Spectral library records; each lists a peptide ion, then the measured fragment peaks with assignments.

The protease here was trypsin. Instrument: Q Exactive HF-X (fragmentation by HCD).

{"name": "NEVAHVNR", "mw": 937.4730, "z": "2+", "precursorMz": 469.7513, "data": [[834.433,0.096],[695.405,0.576,"y6"],[606.322,0.056],[596.335,1.000,"y5"],[579.310,0.048,"y5-NH3"],[551.264,0.033,"b5"],[525.297,0.530,"y4"],[508.272,0.034,"y4-NH3"],[461.238,0.126,"precursor-NH3(2+)"],[452.725,0.086],[452.239,0.035],[440.231,0.048],[417.721,0.205],[414.204,0.033,"b4"],[412.730,0.061,"y7(2+)"],[403.723,0.130,"y7-H2O(2+)"],[388.236,0.274,"y3"],[372.729,0.100],[348.206,0.212,"y6(2+)"],[343.166,0.301,"b3"],[326.139,0.061,"b3-NH3"],[308.177,0.082,"int(VAH)"],[298.671,0.198,"y5(2+)"],[298.144,0.032],[289.166,0.144,"y2"],[272.139,0.032,"y2-NH3"],[263.152,0.258,"y4(2+)"],[244.097,0.843,"b2"],[227.068,0.036,"b2-NH3"],[226.086,0.203,"b2-H2O"],[216.101,0.460,"a2"],[209.107,0.053,"int(AH)"],[199.074,0.138],[185.058,0.059],[181.063,0.047],[175.121,0.122,"y1"],[171.079,0.048],[157.063,0.034],[110.073,0.105,"H immonium"],[102.057,0.098,"E immonium"]]}
Conf.: 0.99

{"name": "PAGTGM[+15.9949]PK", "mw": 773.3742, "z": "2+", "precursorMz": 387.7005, "data": [[757.359,0.139],[686.318,0.042],[677.339,0.897,"y7"],[659.327,0.076,"y7-H2O"],[613.340,0.668,"y7-CH4SO"],[606.300,0.759,"y6"],[603.310,0.057],[588.289,0.058,"y6-H2O"],[557.272,0.047],[549.286,0.051],[542.302,0.547,"y6-CH4SO"],[467.232,0.078,"b6-CH4SO"],[456.270,0.048],[455.268,0.045],[448.231,0.072,"y4"],[435.725,0.084],[434.178,0.075],[420.217,0.051],[416.166,0.042],[379.186,0.089,"precursor-NH3(2+)"],[378.696,0.063,"precursor-H2O(2+)"],[370.178,0.070],[363.138,0.059,"int(GTGM[+15.9949])"],[355.700,0.245,"precursor-CH4SO(2+)"],[300.926,0.051],[244.169,0.569,"y2"],[226.159,0.135,"y2-H2O"],[226.122,0.097,"b3"],[204.137,0.129],[199.184,0.089],[185.168,0.274],[171.116,0.049],[169.100,0.498,"b2"],[159.115,0.043],[157.136,0.078],[147.115,0.072,"y1"],[143.120,0.159],[141.104,1.000,"a2"],[129.104,0.137,"y1-H2O"],[110.073,0.061]]}
Conf.: 0.99